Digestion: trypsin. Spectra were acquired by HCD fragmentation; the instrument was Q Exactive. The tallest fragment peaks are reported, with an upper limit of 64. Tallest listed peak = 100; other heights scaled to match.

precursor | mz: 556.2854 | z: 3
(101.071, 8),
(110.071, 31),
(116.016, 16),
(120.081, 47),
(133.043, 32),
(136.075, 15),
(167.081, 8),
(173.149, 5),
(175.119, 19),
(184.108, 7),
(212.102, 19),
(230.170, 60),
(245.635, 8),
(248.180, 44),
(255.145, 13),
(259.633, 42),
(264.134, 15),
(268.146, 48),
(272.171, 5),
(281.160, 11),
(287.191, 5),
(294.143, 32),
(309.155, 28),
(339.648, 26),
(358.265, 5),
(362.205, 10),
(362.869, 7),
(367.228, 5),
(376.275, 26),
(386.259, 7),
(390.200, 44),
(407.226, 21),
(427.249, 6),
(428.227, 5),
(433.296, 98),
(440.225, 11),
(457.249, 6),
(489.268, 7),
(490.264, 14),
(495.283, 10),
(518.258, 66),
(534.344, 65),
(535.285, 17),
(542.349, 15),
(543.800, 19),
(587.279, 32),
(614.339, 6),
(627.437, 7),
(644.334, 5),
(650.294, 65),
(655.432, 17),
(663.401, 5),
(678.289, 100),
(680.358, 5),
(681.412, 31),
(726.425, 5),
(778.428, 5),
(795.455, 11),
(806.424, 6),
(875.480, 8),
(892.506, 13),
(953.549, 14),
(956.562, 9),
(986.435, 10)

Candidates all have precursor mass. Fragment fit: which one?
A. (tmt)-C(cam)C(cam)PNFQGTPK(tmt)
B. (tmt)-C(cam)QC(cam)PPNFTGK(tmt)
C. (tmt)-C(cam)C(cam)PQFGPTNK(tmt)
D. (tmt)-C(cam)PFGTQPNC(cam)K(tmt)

Final answer: B, (tmt)-C(cam)QC(cam)PPNFTGK(tmt).

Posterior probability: 0.99
Peaks accounted for:
678.289 b3+
433.296 y2+
518.258 b2+
650.294 a3+
534.344 y3+
230.170 whole tag
120.081 Imm-F
390.200 b1+
133.043 Imm-C(cam)
681.412 y4+
309.155 internal PPN
376.275 y1+
212.102 internal PN
490.264 a2+
892.506 y6+
795.455 y5+
986.435 b6+
362.205 a1+
495.283 y7++
875.480 y6-NH3+
101.071 Imm-Q
184.108 internal PN-CO
778.428 y5-NH3+
663.401 y4-H2O+
358.265 y1-H2O+